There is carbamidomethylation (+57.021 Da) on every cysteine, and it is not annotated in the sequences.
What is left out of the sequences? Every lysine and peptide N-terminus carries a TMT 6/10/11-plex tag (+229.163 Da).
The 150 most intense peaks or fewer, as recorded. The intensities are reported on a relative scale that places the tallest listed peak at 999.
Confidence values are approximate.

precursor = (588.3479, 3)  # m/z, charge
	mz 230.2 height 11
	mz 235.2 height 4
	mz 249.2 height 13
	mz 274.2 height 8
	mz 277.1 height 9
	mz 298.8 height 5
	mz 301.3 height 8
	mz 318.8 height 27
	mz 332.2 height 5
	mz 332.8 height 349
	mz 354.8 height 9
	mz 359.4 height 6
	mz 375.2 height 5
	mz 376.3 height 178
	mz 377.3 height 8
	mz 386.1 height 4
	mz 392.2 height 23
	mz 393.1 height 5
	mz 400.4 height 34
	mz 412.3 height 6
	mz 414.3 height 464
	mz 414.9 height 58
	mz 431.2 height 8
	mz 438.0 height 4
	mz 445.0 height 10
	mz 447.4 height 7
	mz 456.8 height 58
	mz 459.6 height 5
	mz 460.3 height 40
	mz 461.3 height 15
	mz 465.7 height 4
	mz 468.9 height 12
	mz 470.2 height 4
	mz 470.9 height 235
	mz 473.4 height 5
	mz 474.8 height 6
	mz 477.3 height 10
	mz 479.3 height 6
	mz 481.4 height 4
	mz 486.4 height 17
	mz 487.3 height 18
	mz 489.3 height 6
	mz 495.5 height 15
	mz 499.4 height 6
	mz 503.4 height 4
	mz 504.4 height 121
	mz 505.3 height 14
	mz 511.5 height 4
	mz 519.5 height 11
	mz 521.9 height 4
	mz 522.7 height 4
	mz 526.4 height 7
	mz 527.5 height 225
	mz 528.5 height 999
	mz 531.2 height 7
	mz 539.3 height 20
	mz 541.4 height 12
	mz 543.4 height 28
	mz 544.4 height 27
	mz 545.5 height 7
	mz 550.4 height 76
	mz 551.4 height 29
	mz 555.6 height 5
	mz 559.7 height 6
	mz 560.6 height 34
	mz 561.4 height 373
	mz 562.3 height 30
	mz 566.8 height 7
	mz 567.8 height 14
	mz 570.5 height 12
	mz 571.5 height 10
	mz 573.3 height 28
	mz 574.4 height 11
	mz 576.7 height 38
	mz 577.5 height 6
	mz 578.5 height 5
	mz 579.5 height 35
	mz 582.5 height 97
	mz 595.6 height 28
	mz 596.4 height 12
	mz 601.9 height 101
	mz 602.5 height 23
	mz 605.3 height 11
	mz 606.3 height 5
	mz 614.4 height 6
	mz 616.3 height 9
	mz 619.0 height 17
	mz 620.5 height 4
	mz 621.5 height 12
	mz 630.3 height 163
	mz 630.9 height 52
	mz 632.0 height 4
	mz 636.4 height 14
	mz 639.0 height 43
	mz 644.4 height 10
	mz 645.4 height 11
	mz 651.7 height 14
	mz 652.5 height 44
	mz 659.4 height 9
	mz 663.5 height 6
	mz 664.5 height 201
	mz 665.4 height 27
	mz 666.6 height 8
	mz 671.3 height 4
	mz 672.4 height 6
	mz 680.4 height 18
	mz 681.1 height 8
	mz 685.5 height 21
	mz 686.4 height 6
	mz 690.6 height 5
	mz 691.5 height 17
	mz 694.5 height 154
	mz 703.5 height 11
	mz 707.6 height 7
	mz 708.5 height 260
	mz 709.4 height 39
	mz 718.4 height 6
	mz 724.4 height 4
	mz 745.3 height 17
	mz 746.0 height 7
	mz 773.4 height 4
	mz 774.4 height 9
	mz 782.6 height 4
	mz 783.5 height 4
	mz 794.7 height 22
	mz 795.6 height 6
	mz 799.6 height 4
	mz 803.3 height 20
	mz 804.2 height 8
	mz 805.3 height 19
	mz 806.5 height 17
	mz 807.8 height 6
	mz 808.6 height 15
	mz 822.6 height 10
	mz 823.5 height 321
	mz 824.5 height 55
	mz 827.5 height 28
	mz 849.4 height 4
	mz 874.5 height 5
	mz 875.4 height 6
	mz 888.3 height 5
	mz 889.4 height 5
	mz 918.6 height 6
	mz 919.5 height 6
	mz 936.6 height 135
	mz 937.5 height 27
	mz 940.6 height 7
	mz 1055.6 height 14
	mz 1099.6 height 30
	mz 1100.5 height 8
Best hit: ALLHYLDFGQK (confidence 0.99)
Precursor error: +2.0 ppm | Backbone bonds with an ion: 8 of 10 | Protein match: Probable ATP-dependent RNA helicase DHX34 (DHX34, Q14147) | Residues: 136-146 | Neutral mass: 1762.022 Da | Order not fixed by the main ion series: A1-L3
Ion assignments: b7(2+) = 528.5, b2 or b5(2+) = 414.3, y3 = 561.4, b4(2+) = 332.8, y5 = 823.5, y4 = 708.5, b6(2+) = 470.9, b3 = 527.5, b4 = 664.5, y1 = 376.3, b9(2+) = 630.3, b10(2+) = 694.5, y6 = 936.6, y2 = 504.4, b8(2+) = 601.9, precursor-H2O(3+) = 582.5, y7(2+) = 550.4, y5 M+1 = 824.5, y4 M+1 = 709.4, y3 M+1 = 562.3, y7 = 1099.6, b5 = 827.5, y3-H2O = 543.4, y6 M+1 = 937.5, b4 M+1 = 665.4, b10-H2O(2+) = 685.5, y2 M+1 = 505.3, y1 M+1 = 377.3, y7 M+1 = 1100.5

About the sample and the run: The sample was sourced from Homo sapiens. Sample details: run type: fraction series; strain: Jurkat; material: cells; health: T-cell acute lymphoblastic leukemia cell line; time: 4 hours; tmt channels: vehicle (DMSO) x3, ALV1 1 µM, ALV2 1 µM; fraction: 2. Proteins were subjected to digestion with trypsin. Setup: Orbitrap Fusion Lumos, CID. Expect fragment mass errors of up to 0.5 m/z.